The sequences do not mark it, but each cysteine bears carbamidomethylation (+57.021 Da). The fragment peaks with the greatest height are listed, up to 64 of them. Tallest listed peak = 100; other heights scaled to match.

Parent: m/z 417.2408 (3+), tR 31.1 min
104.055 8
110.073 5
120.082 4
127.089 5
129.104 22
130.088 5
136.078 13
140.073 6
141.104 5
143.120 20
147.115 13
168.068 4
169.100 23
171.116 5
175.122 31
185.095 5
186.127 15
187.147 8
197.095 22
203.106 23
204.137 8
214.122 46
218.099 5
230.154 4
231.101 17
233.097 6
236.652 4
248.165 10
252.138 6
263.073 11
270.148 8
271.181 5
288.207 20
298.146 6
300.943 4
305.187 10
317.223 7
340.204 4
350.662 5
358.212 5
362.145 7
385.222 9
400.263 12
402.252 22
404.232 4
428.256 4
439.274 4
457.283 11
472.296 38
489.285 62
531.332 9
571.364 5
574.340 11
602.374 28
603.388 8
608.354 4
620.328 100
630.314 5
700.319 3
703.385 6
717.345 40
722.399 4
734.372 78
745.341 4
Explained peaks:
147.115,y1 +K
204.137,y2 +G
317.223,y3 +L
608.354,y5 +YQ
722.399,y6 +N
271.181,b3 +KAA
358.212,b4 +S
457.283,b5 +V
129.104,y1-H2O
130.088,y1-NH3
186.127,y2-H2O
428.256,y4-NH3
127.089,b3-H2O 2+
340.204,b4-H2O
439.274,b5-H2O
136.078,Y immonium
Proposed sequence: KAASVANYQLGK, good, 90%
Precursor error: +14.3 ppm
Share of listed intensity explained: 14%
Bonds covered: 8 of 11
Protein: Fumarate hydratase class II (fumC, A0A2X0QJE4)
Taxon: Brochothrix thermosphacta
Neutral mass: 1248.701 Da
Residues the ladder does not order: K1-A3, Y8-Q9

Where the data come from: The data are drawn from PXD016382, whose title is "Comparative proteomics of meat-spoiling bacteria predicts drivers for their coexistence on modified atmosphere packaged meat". Sample conditions: material: bacterial cells; medium: meat simulation medium; time: exponential growth phase. The digestion used trypsin. For these measurements the instrument was Q Exactive HF-X and fragmentation was done by HCD.